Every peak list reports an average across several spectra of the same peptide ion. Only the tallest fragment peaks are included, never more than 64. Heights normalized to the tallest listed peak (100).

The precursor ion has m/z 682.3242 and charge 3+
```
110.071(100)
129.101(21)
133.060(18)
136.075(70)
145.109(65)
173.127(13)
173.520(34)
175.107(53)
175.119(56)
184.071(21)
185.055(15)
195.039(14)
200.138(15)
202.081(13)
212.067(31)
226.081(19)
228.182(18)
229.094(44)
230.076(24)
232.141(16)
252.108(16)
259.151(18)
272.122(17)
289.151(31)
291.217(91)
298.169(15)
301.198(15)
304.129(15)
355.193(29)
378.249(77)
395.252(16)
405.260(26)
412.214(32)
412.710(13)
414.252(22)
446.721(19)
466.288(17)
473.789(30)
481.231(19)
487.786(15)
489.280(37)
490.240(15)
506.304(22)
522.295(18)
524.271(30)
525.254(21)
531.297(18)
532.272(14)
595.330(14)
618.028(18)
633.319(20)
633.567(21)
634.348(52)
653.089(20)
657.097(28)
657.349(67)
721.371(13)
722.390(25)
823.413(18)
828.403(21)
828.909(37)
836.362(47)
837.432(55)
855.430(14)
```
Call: [iTRAQ4plex]-IHAENNS[Phospho]SIDSFQSK[iTRAQ4plex]
Confidence: 55%
Also possible: [iTRAQ4plex]-IHAENNSSIDS[Phospho]FQSK[iTRAQ4plex] (25%); [iTRAQ4plex]-IHAENNSS[Phospho]IDSFQSK[iTRAQ4plex] (15%)
Positional isomers that this scan does not fully resolve.
Peak assignments, assuming the first: imm H at 110.07; cleaved tag at 145.11; y1 at 291.22; b4²⁺ at 298.17; b5²⁺ at 355.19; y2 at 378.25; b2 at 395.25; b6²⁺ at 412.21; b6²⁺ isotope at 412.71; b7-H3PO4²⁺ at 446.72; b3 at 466.29; y3-NH3 at 489.28; b8-H3PO4²⁺ at 490.24; y3 at 506.30; b4 at 595.33; y5-H2O at 722.39; b6 at 823.41; y6 at 855.43

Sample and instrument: The sample originates from Plasmodium falciparum. Fragmentation by HCD.